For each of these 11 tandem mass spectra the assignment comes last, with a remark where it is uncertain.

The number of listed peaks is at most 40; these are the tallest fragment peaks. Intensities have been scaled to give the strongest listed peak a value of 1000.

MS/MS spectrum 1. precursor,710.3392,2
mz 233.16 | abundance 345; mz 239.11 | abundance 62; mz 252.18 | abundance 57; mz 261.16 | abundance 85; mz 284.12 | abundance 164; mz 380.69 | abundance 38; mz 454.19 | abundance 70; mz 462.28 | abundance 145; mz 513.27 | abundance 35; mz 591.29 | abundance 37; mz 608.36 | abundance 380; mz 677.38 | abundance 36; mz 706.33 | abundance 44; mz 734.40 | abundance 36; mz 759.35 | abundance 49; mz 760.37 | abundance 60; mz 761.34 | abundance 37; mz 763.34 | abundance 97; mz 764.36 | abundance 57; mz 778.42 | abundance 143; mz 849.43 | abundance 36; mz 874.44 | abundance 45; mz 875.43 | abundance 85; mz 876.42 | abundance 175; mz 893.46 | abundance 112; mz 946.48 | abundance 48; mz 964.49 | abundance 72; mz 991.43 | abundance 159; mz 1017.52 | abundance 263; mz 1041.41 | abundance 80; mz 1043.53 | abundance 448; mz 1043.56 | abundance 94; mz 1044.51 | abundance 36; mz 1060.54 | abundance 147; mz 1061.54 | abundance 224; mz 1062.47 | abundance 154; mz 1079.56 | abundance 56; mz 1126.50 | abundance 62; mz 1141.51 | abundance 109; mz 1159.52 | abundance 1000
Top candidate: LFPADTS(ph)PSTATK(+4)
Estimated probability: 0.90
Other possibilities: LFPADT(ph)SPSTATK(+4) (prob. 0.10)
Matched peaks (top candidate):
m/z 1159.52: y11
m/z 608.36: y6
m/z 233.16: a2
m/z 1061.54: y11-H3PO4
m/z 876.42: y8
m/z 284.12: internal PAD
m/z 991.43: y9
m/z 1062.47: y10
m/z 778.42: y8-H3PO4
m/z 893.46: y9-H3PO4
m/z 1141.51: y11-H2O
m/z 261.16: b2
m/z 964.49: y10-H3PO4
m/z 252.18: y2
m/z 677.38: y7-H3PO4

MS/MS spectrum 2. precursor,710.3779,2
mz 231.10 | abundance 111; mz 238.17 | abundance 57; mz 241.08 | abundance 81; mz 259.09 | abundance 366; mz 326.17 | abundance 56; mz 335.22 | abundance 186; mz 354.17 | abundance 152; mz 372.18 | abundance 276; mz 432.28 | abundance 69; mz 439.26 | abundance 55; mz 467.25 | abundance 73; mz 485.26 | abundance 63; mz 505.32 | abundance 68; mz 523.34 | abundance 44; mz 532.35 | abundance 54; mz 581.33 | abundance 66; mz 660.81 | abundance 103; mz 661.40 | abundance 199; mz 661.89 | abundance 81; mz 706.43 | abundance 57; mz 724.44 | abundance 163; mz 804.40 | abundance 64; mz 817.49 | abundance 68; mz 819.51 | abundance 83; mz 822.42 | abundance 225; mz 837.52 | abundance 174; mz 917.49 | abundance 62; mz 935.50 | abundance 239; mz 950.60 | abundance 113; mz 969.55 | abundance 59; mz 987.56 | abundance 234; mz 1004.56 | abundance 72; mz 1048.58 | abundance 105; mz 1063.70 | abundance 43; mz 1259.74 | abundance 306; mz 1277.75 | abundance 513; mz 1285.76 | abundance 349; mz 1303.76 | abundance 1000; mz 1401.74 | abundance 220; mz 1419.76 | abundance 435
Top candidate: EELLLGR(+6)TS(ph)PSK(+4)
Estimated probability: 0.80
Other possibilities: EELLLGR(+6)T(ph)SPSK(+4) (prob. 0.20)
Matched peaks (top candidate):
m/z 1419.76: p
m/z 259.09: b2
m/z 372.18: b3
m/z 935.50: y8
m/z 987.56: b9-H3PO4
m/z 822.42: y7
m/z 661.40: p-H3PO4^2
m/z 335.22: y3
m/z 837.52: y8-H3PO4
m/z 724.44: y7-H3PO4
m/z 354.17: b3-H2O
m/z 950.60: y9-H3PO4
m/z 231.10: a2
m/z 1048.58: y9
m/z 241.08: b2-H2O
m/z 661.89: p-H3PO4^2 isotope
m/z 467.25: b4-H2O
m/z 817.49: b7
m/z 581.33: y10^2
m/z 804.40: y7-H2O
m/z 485.26: b4
m/z 917.49: y8-H2O
m/z 238.17: y2
m/z 532.35: y10-H3PO4^2
m/z 1063.70: y10-H3PO4

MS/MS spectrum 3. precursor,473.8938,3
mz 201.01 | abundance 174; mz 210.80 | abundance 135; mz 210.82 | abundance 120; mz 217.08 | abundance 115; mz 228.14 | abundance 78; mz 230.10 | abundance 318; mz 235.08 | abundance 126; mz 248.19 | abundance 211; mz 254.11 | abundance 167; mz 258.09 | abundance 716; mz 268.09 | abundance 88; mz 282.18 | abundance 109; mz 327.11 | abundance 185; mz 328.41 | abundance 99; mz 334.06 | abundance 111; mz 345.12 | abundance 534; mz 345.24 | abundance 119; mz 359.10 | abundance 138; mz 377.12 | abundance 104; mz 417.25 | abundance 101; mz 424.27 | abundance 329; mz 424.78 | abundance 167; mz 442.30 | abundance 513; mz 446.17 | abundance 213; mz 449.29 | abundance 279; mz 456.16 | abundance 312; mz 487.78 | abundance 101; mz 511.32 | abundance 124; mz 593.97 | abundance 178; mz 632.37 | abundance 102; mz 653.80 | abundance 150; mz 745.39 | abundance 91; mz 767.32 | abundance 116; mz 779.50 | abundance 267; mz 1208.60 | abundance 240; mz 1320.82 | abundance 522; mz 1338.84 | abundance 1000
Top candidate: LSM(ox)EDSK(+4)S(ph)PPPK(+4)
Estimated probability: 0.80
Other possibilities: LSM(ox)EDS(ph)K(+4)SPPPK(+4) (prob. 0.05)
Matched peaks (top candidate):
m/z 442.30: y4
m/z 1208.60: y11-H3PO4
m/z 248.19: y2
m/z 653.80: y11^2
m/z 511.32: y5-H3PO4
m/z 345.24: y3
m/z 487.78: y9-H3PO4^2

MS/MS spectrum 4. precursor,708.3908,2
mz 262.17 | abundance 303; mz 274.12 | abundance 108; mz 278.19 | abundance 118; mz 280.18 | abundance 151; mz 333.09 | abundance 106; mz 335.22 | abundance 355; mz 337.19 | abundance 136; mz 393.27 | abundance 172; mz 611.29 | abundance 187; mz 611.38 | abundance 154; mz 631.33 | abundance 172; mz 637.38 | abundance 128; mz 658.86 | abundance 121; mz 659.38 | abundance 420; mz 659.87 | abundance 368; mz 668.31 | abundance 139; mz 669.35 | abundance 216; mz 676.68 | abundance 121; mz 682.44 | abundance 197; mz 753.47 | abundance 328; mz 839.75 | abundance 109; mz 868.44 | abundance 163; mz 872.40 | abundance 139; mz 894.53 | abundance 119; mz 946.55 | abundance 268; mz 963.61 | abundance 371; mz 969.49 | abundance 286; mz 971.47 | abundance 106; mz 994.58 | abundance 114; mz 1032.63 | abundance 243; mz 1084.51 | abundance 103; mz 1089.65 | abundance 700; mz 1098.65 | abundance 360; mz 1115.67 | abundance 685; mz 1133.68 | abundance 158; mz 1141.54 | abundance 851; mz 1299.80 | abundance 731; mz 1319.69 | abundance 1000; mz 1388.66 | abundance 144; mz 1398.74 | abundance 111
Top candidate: AITS(ph)PLAAGSK(+4)PSK(+4)
Estimated probability: 0.80
Other possibilities: AIT(ph)SPLAAGSK(+4)PSK(+4) (prob. 0.15)
Matched peaks (top candidate):
m/z 963.61: y10
m/z 335.22: y3
m/z 753.47: y8
m/z 1032.63: y11-H3PO4
m/z 682.44: y7
m/z 1133.68: y12-H3PO4
m/z 611.38: y6

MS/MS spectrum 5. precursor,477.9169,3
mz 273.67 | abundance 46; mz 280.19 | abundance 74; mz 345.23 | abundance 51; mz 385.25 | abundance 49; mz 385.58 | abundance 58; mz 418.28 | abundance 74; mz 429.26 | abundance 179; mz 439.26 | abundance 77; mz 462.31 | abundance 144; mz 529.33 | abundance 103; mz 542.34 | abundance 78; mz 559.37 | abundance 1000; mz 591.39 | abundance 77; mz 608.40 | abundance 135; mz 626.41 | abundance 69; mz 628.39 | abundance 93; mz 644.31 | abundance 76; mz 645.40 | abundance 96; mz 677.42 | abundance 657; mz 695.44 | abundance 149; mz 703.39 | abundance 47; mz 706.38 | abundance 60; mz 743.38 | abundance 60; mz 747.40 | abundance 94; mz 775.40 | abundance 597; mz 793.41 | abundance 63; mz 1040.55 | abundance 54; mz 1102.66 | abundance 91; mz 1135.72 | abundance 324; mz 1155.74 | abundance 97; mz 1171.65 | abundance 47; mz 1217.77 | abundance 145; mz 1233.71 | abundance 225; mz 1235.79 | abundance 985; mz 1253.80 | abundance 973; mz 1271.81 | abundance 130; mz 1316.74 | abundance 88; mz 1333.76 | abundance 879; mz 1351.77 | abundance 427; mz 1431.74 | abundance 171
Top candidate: R(+6)S(ph)LTR(+6)S(ph)PPAIR(+6)
Estimated probability: 0.75
Other possibilities: R(+6)SLT(ph)R(+6)S(ph)PPAIR(+6) (prob. 0.20)
Matched peaks (top candidate):
m/z 559.37: y5
m/z 775.40: b6-H3PO4
m/z 1431.74: p
m/z 462.31: y4
m/z 608.40: b5-H3PO4
m/z 628.39: y6-H3PO4
m/z 542.34: y5-NH3
m/z 280.19: y5^2
m/z 706.38: b5
m/z 1040.55: b9-H3PO4
m/z 345.23: b3-H3PO4
m/z 1171.65: y10-H3PO4

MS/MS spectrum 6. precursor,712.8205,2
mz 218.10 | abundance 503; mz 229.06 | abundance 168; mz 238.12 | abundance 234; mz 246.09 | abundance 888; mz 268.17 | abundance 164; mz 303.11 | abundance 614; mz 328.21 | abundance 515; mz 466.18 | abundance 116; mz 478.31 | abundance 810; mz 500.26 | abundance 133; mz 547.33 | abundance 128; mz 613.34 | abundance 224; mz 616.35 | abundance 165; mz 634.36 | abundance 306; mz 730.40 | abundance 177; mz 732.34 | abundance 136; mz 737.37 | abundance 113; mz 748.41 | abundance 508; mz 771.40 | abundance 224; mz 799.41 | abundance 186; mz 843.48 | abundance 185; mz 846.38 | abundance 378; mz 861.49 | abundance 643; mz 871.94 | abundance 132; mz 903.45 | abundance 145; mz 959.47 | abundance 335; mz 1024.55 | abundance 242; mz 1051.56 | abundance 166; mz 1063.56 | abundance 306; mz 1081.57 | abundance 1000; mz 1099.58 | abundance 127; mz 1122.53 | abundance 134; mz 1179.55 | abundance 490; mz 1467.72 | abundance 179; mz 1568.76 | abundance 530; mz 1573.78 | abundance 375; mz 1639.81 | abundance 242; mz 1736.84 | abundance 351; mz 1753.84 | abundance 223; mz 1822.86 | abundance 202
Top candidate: NMGYLNSS(ph)PLSR(+6)
Estimated probability: 0.90
Other possibilities: NMGYLNS(ph)SPLSR(+6) (prob. 0.05)
Matched peaks (top candidate):
m/z 1081.57: y10-H3PO4
m/z 246.09: b2
m/z 478.31: y4
m/z 861.49: y8-H3PO4
m/z 303.11: b3
m/z 748.41: y7-H3PO4
m/z 218.10: a2
m/z 1179.55: y10
m/z 846.38: y7
m/z 959.47: y8
m/z 634.36: y6-H3PO4
m/z 1024.55: y9-H3PO4
m/z 229.06: b2-NH3
m/z 268.17: y2
m/z 732.34: y6
m/z 1122.53: y9
m/z 547.33: y5-H3PO4
m/z 466.18: b4

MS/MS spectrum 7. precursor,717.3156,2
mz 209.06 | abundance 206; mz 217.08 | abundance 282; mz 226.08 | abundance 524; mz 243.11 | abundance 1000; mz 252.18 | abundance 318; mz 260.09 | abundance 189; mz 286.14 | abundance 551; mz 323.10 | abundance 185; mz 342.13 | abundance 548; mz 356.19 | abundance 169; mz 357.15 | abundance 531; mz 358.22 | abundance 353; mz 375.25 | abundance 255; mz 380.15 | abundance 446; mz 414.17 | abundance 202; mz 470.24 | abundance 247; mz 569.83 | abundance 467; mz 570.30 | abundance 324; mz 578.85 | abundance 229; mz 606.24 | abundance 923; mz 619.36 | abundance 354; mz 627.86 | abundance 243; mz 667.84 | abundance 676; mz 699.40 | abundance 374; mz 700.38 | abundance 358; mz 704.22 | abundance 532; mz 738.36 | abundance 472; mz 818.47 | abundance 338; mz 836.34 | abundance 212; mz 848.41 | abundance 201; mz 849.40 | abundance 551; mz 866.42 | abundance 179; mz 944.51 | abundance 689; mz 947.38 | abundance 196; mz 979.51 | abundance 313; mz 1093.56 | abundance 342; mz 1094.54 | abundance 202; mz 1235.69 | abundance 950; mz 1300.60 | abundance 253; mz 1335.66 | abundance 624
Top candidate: NQNIQK(+4)PEYS(ph)E
Estimated probability: 0.99
Matched peaks:
m/z 243.11: b2
m/z 606.24: y5-H3PO4
m/z 704.22: y5
m/z 357.15: b3
m/z 226.08: b2-NH3
m/z 738.36: y6-H3PO4
m/z 380.15: y3-H3PO4
m/z 1093.56: y9-H3PO4
m/z 979.51: y8-H3PO4
m/z 217.08: y2-H3PO4
m/z 470.24: b4
m/z 836.34: y6
m/z 1094.54: y9-H3PO4 isotope
m/z 947.38: y7-NH3
m/z 866.42: y7-H3PO4
m/z 356.19: internal QNI

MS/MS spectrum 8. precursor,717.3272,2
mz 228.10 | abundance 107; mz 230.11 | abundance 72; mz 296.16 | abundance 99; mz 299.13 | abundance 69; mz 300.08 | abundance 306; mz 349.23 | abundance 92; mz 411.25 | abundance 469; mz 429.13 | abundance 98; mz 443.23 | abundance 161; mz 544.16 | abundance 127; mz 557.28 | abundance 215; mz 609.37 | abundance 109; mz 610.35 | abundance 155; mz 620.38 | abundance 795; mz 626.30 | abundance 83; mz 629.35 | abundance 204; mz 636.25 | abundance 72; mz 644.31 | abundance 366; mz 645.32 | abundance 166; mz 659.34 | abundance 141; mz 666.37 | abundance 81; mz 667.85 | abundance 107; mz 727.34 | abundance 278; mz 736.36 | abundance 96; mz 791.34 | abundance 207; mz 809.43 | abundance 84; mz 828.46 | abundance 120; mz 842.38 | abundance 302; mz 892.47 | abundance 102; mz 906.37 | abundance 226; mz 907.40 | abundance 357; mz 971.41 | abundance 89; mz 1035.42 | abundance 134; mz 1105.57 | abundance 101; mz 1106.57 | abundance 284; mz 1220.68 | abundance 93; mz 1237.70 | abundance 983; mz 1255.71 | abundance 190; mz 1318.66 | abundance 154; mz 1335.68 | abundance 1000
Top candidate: TQS(ph)VR(+6)S(ph)PTPYK(+4)
Estimated probability: 0.75
Other possibilities: TQS(ph)VR(+6)SPT(ph)PYK(+4) (prob. 0.05); T(ph)QSVR(+6)S(ph)PTPYK(+4) (prob. 0.05)
Matched peaks (top candidate):
m/z 411.25: y3
m/z 1106.57: y9-H3PO4
m/z 727.34: b6-H3PO4
m/z 609.37: y5
m/z 296.16: y5-H2O^2
m/z 230.11: b2
m/z 299.13: b3-H3PO4

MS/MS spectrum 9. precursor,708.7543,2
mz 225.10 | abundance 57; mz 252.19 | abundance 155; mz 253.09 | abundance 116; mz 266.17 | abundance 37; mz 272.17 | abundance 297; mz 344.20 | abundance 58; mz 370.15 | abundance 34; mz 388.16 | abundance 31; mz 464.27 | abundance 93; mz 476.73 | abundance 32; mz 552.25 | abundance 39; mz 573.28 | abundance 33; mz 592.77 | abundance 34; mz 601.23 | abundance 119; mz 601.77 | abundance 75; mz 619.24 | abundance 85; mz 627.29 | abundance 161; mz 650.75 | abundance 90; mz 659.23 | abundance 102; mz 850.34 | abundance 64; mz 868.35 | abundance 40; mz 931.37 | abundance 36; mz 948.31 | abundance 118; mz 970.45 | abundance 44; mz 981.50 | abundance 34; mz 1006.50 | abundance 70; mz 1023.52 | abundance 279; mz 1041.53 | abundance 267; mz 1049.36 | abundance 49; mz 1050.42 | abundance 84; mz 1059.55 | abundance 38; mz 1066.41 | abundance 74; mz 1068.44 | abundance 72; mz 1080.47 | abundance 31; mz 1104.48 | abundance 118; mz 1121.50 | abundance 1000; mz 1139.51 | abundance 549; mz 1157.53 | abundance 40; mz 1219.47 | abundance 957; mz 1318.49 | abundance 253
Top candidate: YSHSGSS(ph)S(ph)PDTK(+4)
Estimated probability: 0.35
Other possibilities: YSHS(ph)GSSS(ph)PDTK(+4) (prob. 0.30); YSHS(ph)GSS(ph)SPDTK(+4) (prob. 0.15); YSHSGS(ph)SS(ph)PDTK(+4) (prob. 0.05)
Matched peaks (top candidate):
m/z 252.19: y2
m/z 601.23: b6-H2O
m/z 464.27: y4
m/z 619.24: b6
m/z 1068.44: y10-H3PO4
m/z 931.37: y9-H3PO4
m/z 370.15: b3-H2O
m/z 388.16: b3

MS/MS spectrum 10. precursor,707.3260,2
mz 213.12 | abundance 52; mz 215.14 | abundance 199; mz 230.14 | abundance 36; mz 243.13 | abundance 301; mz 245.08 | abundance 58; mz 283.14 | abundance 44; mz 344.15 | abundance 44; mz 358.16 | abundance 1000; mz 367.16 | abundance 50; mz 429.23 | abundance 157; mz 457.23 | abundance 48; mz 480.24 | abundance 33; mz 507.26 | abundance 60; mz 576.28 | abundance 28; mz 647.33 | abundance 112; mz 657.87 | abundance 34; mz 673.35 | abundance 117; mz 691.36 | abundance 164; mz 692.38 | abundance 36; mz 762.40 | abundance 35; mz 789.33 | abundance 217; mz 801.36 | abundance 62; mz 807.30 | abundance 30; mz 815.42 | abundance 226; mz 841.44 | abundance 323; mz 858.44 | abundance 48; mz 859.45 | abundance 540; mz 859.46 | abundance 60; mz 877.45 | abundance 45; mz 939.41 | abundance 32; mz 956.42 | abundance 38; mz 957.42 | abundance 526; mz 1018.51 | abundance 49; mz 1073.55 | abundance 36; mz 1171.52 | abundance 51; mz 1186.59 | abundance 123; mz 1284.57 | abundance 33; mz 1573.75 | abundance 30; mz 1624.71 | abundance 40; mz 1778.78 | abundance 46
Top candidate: IEDVPAPSTS(ph)ADK(+4)
Estimated probability: 0.50
Other possibilities: IEDVPAPST(ph)SADK(+4) (prob. 0.30); IEDVPAPS(ph)TSADK(+4) (prob. 0.15)
Matched peaks (top candidate):
m/z 358.16: b3
m/z 859.45: y9-H3PO4
m/z 957.42: y9
m/z 243.13: b2
m/z 789.33: y7
m/z 215.14: a2
m/z 691.36: y7-H3PO4
m/z 429.23: a4
m/z 245.08: internal ED
m/z 1171.52: y11
m/z 457.23: b4
m/z 344.15: internal EDV
m/z 1073.55: y11-H3PO4
m/z 762.40: y8-H3PO4
m/z 939.41: y9-H2O

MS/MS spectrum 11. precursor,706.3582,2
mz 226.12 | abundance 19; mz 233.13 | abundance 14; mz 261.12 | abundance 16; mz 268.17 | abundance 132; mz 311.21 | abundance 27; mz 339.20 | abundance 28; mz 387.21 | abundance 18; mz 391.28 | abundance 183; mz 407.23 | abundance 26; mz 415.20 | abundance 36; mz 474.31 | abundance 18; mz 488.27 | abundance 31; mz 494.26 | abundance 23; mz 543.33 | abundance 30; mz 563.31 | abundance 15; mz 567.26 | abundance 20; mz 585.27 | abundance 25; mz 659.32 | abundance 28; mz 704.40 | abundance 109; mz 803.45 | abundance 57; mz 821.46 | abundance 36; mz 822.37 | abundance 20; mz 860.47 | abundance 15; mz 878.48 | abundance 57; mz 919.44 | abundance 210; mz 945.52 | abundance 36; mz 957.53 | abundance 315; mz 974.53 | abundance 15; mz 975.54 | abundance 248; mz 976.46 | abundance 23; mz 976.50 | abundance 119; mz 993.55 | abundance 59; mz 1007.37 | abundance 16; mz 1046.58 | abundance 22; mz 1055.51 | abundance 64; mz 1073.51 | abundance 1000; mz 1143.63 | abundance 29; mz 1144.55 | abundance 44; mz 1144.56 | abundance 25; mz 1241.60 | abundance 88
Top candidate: GLPAPGPYST(ph)PLR(+6)
Estimated probability: 0.90
Other possibilities: GLPAPGPYS(ph)TPLR(+6) (prob. 0.10)
Matched peaks (top candidate):
m/z 1073.51: y9
m/z 975.54: y9-H3PO4
m/z 919.44: y7
m/z 391.28: y3
m/z 268.17: b3
m/z 1241.60: y11
m/z 1055.51: y9-H2O
m/z 878.48: y8-H3PO4
m/z 1144.55: y10
m/z 821.46: y7-H3PO4
m/z 415.20: internal PGPY
m/z 488.27: y9-H3PO4^2
m/z 1143.63: y11-H3PO4
m/z 659.32: y5
m/z 339.20: b4
m/z 311.21: a4
m/z 976.46: y8
m/z 1046.58: y10-H3PO4
m/z 822.37: y6
m/z 226.12: internal APG
m/z 474.31: y4-H3PO4
m/z 261.12: internal PY
m/z 233.13: internal PY-CO

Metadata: This sample is of Homo sapiens origin. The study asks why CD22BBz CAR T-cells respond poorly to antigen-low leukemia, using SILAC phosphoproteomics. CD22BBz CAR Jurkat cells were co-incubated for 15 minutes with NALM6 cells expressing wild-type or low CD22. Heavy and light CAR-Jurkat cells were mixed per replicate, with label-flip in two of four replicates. SDS/TCEP lysis, SP3 digestion with Lys-C/trypsin, TiO2 then Fe-NTA phosphopeptide enrichment, high-pH C18 fractionation into 12 concatenated fractions; SILAC (light/medium/heavy) analysed on Q Exactive HF-X. Peptides were produced with trypsin as the protease. The experiment used Q Exactive HF-X as its mass spectrometer. The software merged each recognised isotope cluster into one peak at charge 1.